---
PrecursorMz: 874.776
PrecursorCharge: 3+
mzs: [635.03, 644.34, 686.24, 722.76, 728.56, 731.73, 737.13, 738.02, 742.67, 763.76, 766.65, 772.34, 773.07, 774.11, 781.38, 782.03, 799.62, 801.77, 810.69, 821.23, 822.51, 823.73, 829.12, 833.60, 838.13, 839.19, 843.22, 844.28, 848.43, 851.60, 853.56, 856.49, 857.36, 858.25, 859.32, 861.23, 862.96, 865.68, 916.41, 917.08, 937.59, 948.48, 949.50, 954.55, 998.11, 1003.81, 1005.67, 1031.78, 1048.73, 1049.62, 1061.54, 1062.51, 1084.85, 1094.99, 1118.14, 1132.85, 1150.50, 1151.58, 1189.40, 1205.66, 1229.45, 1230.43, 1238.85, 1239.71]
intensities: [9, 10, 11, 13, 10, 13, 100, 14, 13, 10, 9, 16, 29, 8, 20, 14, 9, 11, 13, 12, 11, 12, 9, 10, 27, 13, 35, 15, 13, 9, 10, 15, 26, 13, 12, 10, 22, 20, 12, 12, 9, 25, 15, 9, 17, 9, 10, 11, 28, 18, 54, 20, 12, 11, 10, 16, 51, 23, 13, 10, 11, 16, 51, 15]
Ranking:
#1 LHLNETLDDVPQSVIDDC[+57.0215]AQLVK (0.90)
PTMs: carbamidomethylation on C18
Elemental formula: C112H184N30O40S
Explained intensity: 37%
Backbone bonds with an ion: 6 of 22
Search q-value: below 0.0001
Measured neutral mass: 2621.306 Da
Peak annotations: 737.13 is y13++, 1061.54 is y9, 1238.85 is b22++, 1150.50 is b10, 838.13 is b15++, 948.48 is y8, 1151.58 is b10 M+1, 1062.51 is y9 M+1, 781.38 is b14++, 949.50 is y8 M+1, 1189.40 is b21++, 833.60 is y7

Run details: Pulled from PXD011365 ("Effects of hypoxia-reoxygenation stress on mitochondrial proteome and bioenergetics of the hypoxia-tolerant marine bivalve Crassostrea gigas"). Sample species: Magallana gigas. Protease used: trypsin. Fragments were measured at unit resolution, so match them within 0.5 m/z.